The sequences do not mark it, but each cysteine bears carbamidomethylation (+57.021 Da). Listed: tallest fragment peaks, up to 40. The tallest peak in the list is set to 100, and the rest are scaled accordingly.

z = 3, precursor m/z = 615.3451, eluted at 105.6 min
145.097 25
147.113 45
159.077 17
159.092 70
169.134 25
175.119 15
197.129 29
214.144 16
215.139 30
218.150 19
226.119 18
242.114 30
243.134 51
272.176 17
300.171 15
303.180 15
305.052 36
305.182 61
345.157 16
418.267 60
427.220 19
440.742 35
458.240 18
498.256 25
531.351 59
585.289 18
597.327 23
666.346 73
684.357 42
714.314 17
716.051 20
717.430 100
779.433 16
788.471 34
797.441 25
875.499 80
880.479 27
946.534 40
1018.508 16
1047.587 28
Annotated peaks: y1 +K 147.113; y2 +A 218.150; y3 +S 305.182; y4 +L 418.267; y5 +I 531.351; y6 +W 717.430; y7 +A 788.471; y8 +S 875.499; y9 +A 946.534; y10 +T 1047.587; b2 +VP 197.129; b6 597.327; b7 +S 684.357; b8 +I 797.441; b7-H2O 666.346; b8-H2O 779.433; b9-H2O 880.479; a2 169.134; int. AS 159.077; int. IT 215.139; int. WI-CO 272.176; int. WI 300.171; int. SAW 345.157; int. PVTE 427.220; int. SAWI 458.240; int. PVTEA 498.256; int. PVTEAS 585.289; imm(W) 159.092
Best hit: VPVTEASITASAWILSAK
P(correct): 99%
Formula: C84H138N20O26 | Precursor error: +2.4 ppm | Bond coverage: 13 of 17 | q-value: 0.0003 | Measured neutral mass: 1843.013 Da | Residues the ladder does not order: V1-P2, V3-A6

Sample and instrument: The analysed material came from Mus musculus. Sample details: material: cerebrospinal fluid. Protease used: trypsin. Spectra from Q Exactive HF, fragmentation method HCD.